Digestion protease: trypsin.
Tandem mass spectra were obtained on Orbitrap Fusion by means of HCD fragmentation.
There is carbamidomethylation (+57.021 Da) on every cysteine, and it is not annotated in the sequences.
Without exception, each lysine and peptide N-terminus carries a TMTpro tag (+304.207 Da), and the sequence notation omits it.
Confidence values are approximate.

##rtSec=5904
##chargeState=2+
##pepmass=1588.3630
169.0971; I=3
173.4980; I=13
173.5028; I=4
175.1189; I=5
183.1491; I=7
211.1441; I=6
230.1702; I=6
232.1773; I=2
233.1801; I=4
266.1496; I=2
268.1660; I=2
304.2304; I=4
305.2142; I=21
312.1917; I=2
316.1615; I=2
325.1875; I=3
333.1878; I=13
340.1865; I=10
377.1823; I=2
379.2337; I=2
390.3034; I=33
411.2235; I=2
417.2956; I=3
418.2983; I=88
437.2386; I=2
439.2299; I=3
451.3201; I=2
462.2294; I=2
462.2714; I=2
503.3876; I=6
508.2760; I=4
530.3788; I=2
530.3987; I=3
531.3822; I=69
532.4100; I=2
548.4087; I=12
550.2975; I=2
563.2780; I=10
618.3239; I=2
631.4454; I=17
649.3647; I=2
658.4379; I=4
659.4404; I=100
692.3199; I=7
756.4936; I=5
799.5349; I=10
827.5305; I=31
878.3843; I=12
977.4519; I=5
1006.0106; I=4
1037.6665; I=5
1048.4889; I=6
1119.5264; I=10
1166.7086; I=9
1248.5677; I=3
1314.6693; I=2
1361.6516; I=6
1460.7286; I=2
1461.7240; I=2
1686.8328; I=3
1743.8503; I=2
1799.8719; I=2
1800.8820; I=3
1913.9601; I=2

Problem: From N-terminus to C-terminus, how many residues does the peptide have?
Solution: Residue count: 29.

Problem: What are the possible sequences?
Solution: LLQPAPLEPLGGPGAVLEAAVGEETEGTR, 99%

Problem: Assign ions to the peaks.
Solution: y1 (175.1189); y3 (333.1878); y4 (462.2294); y5 (563.2780); y6 (692.3199); y8 (878.3843); y9 (977.4519); y10 (1048.4889); y11 (1119.5264); y12 (1248.5677); y13 (1361.6516); y14 (1460.7286); y19 (1799.8719); b1 (418.2983); b2 (531.3822); b3 (659.4404); b4 (756.4936); b5 (827.5305); b7 (1037.6665); b8 (1166.7086); y3-NH3 (316.1615); y27-NH3(2+) (1314.6693); a1 (390.3034); a2 (503.3876); a3 (631.4454); a5 (799.5349); internal PA (169.0971); internal PL-CO (183.1491); internal PL (211.1441); internal PAP (266.1496); internal PLG (268.1660); internal PLGG (325.1875); internal PLE (340.1865); internal PAPL (379.2337); internal APLE (411.2235); internal PLEP (437.2386); internal PAPLE (508.2760); tag ion (305.2142); y14 13C (1461.7240); y19 13C (1800.8820)